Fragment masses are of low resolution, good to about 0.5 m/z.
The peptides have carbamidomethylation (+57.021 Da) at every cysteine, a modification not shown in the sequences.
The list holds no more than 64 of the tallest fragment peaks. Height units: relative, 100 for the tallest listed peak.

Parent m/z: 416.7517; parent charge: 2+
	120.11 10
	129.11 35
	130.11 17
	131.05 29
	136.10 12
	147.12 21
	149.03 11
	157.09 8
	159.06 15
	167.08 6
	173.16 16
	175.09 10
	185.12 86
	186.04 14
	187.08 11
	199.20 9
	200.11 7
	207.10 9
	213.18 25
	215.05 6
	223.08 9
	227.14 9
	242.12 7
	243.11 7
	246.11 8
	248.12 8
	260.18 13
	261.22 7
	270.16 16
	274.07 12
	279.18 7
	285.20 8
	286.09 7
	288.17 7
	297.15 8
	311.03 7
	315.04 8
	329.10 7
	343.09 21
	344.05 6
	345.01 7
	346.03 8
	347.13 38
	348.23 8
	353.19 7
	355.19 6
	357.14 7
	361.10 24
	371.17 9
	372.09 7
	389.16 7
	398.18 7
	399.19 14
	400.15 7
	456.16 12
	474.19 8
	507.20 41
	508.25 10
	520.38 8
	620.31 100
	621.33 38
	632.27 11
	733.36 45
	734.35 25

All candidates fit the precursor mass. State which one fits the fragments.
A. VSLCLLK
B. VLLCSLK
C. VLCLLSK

B - VLLCSLK. Compare the matched b and y ions: 4 for A, 8 for B and 6 for C.

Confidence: near certain, 99%
Labelled peaks:
ion	m/z
y(1)	147.12
y(2)	260.18
y(3)	347.13
y(4)	507.20
y(5)	620.31
y(6)	733.36
b(2)	213.18
y(1)-H2O	129.11
y(2)-H2O	242.12
y(3)-H2O	329.10
a(2)	185.12
y(4) 13C	508.25
y(5) 13C	621.33
y(6) 13C	734.35